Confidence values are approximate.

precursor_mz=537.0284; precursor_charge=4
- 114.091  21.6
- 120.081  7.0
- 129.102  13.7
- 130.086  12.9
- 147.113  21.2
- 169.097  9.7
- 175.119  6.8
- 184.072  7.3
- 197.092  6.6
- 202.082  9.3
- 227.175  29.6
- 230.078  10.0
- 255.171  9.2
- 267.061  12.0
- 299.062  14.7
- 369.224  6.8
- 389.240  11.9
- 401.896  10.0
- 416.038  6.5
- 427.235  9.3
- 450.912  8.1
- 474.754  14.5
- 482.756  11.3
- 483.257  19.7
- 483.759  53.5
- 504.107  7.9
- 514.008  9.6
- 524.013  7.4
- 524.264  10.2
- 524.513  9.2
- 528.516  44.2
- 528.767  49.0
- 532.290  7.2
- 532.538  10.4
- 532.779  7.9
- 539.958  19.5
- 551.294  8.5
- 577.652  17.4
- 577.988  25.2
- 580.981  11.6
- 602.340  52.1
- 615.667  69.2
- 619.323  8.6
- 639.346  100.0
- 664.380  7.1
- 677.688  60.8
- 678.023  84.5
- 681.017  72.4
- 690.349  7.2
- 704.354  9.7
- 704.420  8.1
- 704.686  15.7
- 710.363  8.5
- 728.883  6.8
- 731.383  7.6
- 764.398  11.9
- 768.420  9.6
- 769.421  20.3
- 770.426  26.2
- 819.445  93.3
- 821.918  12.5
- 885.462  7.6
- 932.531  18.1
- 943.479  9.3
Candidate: NDANIREEPVRFLSDLEK [secure, 99%]
Mods: none
Bond coverage: 9 of 17
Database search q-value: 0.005
Species: Caenorhabditis elegans
Assignments:
- 114.091  21.6 <?>
- 120.081  7.0 <imm F>
- 129.102  13.7 <y1-H2O>
- 130.086  12.9 <y1-NH3>
- 147.113  21.2 <y1>
- 169.097  9.7 <?>
- 175.119  6.8 <?>
- 184.072  7.3 <?>
- 197.092  6.6 <?>
- 202.082  9.3 <a2>
- 227.175  29.6 <?>
- 230.078  10.0 <b2>
- 255.171  9.2 <?>
- 267.061  12.0 <?>
- 299.062  14.7 <?>
- 369.224  6.8 <?>
- 389.240  11.9 <y3>
- 401.896  10.0 <y10^3>
- 416.038  6.5 <?>
- 427.235  9.3 <?>
- 450.912  8.1 <?>
- 474.754  14.5 <?>
- 482.756  11.3 <?>
- 483.257  19.7 <?>
- 483.759  53.5 <?>
- 504.107  7.9 <?>
- 514.008  9.6 <?>
- 524.013  7.4 <?>
- 524.264  10.2 <?>
- 524.513  9.2 <?>
- 528.516  44.2 <?>
- 528.767  49.0 <?>
- 532.290  7.2 <?>
- 532.538  10.4 <?>
- 532.779  7.9 <?>
- 539.958  19.5 <y13^3>
- 551.294  8.5 <?>
- 577.652  17.4 <y14^3>
- 577.988  25.2 <y14^3+i>
- 580.981  11.6 <?>
- 602.340  52.1 <y10^2>
- 615.667  69.2 <y15^3>
- 619.323  8.6 <?>
- 639.346  100.0 <y16^3>
- 664.380  7.1 <?>
- 677.688  60.8 <y17^3>
- 678.023  84.5 <y17^3+i>
- 681.017  72.4 <?>
- 690.349  7.2 <?>
- 704.354  9.7 <?>
- 704.420  8.1 <?>
- 704.686  15.7 <?>
- 710.363  8.5 <?>
- 728.883  6.8 <?>
- 731.383  7.6 <y12^2>
- 764.398  11.9 <?>
- 768.420  9.6 <?>
- 769.421  20.3 <?>
- 770.426  26.2 <?>
- 819.445  93.3 <?>
- 821.918  12.5 <?>
- 885.462  7.6 <?>
- 932.531  18.1 <?>
- 943.479  9.3 <?>

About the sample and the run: Species of origin: Caenorhabditis elegans. enzyme=trypsin. MS used: Orbitrap Ascend.